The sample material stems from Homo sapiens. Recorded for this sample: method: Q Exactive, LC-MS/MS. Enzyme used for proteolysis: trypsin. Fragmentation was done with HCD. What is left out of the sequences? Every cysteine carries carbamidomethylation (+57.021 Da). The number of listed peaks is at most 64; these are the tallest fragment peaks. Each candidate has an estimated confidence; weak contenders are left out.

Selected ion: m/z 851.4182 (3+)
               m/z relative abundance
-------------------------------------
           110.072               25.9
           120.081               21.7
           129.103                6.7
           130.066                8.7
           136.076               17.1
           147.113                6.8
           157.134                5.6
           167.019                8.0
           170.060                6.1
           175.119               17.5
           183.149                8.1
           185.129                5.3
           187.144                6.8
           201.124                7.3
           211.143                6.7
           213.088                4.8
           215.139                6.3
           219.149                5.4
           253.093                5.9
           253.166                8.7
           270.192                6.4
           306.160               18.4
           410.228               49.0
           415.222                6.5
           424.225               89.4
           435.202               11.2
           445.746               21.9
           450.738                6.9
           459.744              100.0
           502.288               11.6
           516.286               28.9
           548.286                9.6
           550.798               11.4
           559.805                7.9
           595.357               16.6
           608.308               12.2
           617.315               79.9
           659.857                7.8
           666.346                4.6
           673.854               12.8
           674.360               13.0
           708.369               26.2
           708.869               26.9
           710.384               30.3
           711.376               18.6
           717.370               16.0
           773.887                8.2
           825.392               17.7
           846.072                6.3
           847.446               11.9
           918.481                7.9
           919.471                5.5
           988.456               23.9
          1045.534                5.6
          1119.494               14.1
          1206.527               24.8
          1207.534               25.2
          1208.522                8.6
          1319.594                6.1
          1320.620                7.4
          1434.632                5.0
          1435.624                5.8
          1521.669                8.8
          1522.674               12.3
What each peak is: 175.119 y1 +R, 306.160 y2 +M, 435.202 y3 +E, 548.286 y4 +I, 825.392 y6 +NY, 988.456 y7 +Y, 1119.494 y8 +M, 1206.527 y9 +S, 1434.632 y11 +DL, 1521.669 y12 +S, 270.192 b2 +LR, 595.357 b5 +IPD, 710.384 b6 +D, 847.446 b7 +H, 424.225 b7^2, 918.481 b8 +A, 459.744 b8^2, 516.286 b9^2 +I, 559.805 b10^2 +S, 617.315 b11^2 +D, 673.854 b12^2 +L, 717.370 b13^2 +S, 253.166 b2-17, 415.222 b7-18^2, 450.738 b8-18^2, 550.798 b10-18^2, 608.308 b11-18^2, 708.369 b13-18^2, 773.887 b14-18^2, 157.134 AI-28 internal, 183.149 IP-28 internal, 185.129 AI internal, 201.124 IS internal, 211.143 IP internal, 213.088 PD internal, 253.093 DH internal, 110.072 Imm-H, 136.076 Imm-Y, 674.360 b12^2 M+1, 708.869 b13-18^2 M+1, 1207.534 y9 M+1, 1435.624 y11 M+1, 1522.674 y12 M+1
Potential peptides:
#1 LRIPDDHAISDLSMYNYIEMR (0.99)
Calculated monoisotopic mass: 2551.2199 Da; Protein's organism: Homo sapiens; Precursor neutral mass: 2551.233 Da